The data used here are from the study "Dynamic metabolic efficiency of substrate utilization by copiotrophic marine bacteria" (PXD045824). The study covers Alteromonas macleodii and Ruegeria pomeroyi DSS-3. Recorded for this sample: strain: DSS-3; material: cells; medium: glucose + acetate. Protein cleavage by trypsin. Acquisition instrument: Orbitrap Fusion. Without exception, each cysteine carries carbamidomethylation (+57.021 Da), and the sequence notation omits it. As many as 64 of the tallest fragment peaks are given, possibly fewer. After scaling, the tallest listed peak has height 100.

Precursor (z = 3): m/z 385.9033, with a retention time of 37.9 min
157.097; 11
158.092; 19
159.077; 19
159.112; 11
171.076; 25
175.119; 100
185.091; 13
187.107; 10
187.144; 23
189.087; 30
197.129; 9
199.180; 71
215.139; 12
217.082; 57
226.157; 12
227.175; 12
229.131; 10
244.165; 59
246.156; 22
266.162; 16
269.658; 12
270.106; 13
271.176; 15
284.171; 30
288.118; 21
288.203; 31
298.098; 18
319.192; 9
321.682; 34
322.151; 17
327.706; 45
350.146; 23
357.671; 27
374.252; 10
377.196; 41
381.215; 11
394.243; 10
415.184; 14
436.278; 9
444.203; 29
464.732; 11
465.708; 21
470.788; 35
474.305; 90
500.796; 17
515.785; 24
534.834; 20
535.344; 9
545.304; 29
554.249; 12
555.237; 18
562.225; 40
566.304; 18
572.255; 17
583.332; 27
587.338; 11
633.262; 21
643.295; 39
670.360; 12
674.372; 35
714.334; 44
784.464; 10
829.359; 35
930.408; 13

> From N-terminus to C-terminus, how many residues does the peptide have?
A total of 10 residues.

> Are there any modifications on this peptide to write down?
No modification to report.

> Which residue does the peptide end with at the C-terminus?
Arginine (R).

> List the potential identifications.
SKRPNVSVLR
Probability: 99%

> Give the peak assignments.
158.092 y1-NH3, 175.119 y1, 271.176 y2-NH3, 288.203 y2, 470.788 y8++, 474.305 y4, 534.834 y9++, 566.304 b5-NH3, 583.332 b5, 784.464 y7
Another precursor seems to contribute: LLTDAAQCHK (3+), giving 227.175 b2, 284.171 y2, 444.203 y3, 643.295 y5, 714.334 y6, 829.359 y7, 930.408 y8